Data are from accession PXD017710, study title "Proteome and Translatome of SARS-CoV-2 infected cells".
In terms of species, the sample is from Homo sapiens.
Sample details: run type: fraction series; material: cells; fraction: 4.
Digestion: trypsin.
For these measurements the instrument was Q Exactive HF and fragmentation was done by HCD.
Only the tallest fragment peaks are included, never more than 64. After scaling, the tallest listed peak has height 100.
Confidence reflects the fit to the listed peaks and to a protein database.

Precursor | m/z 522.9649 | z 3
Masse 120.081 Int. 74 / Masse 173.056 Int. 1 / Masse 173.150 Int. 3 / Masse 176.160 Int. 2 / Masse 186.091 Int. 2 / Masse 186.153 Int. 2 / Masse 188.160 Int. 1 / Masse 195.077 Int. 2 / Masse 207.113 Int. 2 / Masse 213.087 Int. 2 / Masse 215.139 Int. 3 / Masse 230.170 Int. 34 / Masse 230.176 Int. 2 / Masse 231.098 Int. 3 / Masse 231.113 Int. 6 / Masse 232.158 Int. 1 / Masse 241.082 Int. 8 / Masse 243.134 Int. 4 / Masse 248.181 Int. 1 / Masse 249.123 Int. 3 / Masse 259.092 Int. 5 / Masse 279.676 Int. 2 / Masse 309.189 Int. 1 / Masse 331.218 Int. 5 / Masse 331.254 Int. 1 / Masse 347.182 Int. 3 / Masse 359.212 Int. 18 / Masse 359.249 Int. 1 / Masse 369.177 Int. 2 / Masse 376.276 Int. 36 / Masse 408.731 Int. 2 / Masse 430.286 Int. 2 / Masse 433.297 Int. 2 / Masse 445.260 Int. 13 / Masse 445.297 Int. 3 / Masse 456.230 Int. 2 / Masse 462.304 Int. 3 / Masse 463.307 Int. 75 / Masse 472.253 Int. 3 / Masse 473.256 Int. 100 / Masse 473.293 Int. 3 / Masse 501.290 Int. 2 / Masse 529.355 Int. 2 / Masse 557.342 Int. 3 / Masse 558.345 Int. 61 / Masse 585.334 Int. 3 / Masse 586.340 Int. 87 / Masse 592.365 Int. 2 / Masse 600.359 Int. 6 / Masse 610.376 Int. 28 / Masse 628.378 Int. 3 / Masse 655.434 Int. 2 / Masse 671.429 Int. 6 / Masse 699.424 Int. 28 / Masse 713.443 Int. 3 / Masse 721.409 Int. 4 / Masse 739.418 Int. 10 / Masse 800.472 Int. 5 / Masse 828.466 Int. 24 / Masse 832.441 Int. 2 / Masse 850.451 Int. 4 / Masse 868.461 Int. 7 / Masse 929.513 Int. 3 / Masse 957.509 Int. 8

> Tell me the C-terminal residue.
The residue is lysine (K).

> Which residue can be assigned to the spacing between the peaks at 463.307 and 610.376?
A gap of 147.069 fits phenylalanine (F), residue mass 147.068.

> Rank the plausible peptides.
1. (tmt)-ENILEEFSK(tmt) (0.99)

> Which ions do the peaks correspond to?
| m/z | ion |
|---|---|
| 120.081 | immonium F |
| 215.139 | internal LE-CO |
| 230.170 | tag ion |
| 231.098 | internal EE-CO |
| 232.158 | y2 2+ |
| 241.082 | internal EE-H2O |
| 243.134 | internal LE |
| 259.092 | internal EE |
| 331.218 | a1 |
| 359.212 | b1 |
| 359.249 | y1-NH3 |
| 376.276 | y1 |
| 445.260 | a2 |
| 445.297 | y2-H2O |
| 456.230 | b2-NH3 |
| 463.307 | y2 |
| 473.256 | b2 |
| 558.345 | a3 |
| 586.340 | b3 |
| 592.365 | y3-H2O |
| 610.376 | y3 |
| 671.429 | a4 |
| 699.424 | b4 |
| 721.409 | y4-H2O |
| 739.418 | y4 |
| 800.472 | a5 |
| 828.466 | b5 |
| 850.451 | y5-H2O |
| 868.461 | y5 |
| 929.513 | a6 |
| 957.509 | b6 |

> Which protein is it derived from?
Heterogeneous nuclear ribonucleoprotein R (HNRNPR, O43390), residues 260 to 268.